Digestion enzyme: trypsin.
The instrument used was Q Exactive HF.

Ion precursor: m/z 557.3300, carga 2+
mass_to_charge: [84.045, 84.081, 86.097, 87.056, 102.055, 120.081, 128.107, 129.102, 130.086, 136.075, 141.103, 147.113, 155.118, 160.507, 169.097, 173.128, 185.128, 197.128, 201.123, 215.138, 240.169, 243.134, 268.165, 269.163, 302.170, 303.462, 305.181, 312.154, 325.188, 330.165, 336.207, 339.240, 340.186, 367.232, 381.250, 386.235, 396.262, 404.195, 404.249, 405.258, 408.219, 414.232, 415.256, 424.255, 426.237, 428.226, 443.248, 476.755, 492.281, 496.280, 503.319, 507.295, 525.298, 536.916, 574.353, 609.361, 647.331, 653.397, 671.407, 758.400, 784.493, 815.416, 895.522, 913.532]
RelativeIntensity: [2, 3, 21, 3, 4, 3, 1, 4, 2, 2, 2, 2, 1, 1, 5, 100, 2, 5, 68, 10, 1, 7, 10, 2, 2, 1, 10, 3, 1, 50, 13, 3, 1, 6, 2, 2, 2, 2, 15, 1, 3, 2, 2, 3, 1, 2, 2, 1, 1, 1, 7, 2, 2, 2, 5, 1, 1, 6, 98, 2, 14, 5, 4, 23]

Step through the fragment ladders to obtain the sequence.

The uncharged mass of the precursor at m/z 557.3300 (2+) is 1112.645 Da.

y-ion series, C-terminus onward, starting at 19.018 (water plus a proton):
y1 147.113: +128.095 = K
y3 305.181: +158.068 = a gap that could be A + S, or G + T
y4 404.249: +99.068 = V
y5 503.319: +99.070 = V
y6 574.353: +71.034 = A
y7 671.407: +97.054 = P
y8 784.493: +113.086 = L/I
y9 913.532: +129.039 = E
What is left from the last y ion to MH+: 200.12 = a gap that could be L/I + S, or T + V

For the b series, read from the N-terminus and start from a proton (1.007):
b2 201.123: +200.116 = a gap that could be L/I + S, or T + V
b3 330.165: +129.042 = E
b4 443.248: +113.083 = L/I

These singly charged ions give only part of the sequence: (200.116 Da)ELPAVV(158.068 Da)K. L = Leu or Ile.

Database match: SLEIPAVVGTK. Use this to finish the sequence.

200.116 = SL (calculated 200.116)
158.068 = GT (calculated 158.069)
Calculated mass 1112.644 Da; observed 1112.645 Da.

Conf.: 99%
Fragment matches:
84.045 → Imm-E-H2O
84.081 → Imm-K-NH3
86.097 → Imm-L/I
102.055 → Imm-E
129.102 → y(1)-H2O
130.086 → y(1)-NH3
141.103 → int(PA-CO)
147.113 → y(1)
169.097 → int(PA)
173.128 → a(2)
201.123 → b(2)
215.138 → int(LE-CO)
243.134 → int(LE)
268.165 → int(PAV)
302.170 → a(3)
305.181 → y(3)
312.154 → b(3)-H2O
330.165 → b(3)
336.207 → y(7)++
340.186 → int(EIP)
367.232 → int(PAVV)
381.250 → int(IPAV)
386.235 → y(4)-H2O
404.249 → y(4)
415.256 → a(4)
424.255 → int(PAVVG)
443.248 → b(4)
503.319 → y(5)
525.298 → int(PAVVGT)
574.353 → y(6)
653.397 → y(7)-H2O
671.407 → y(7)
784.493 → y(8)
895.522 → y(9)-H2O
913.532 → y(9)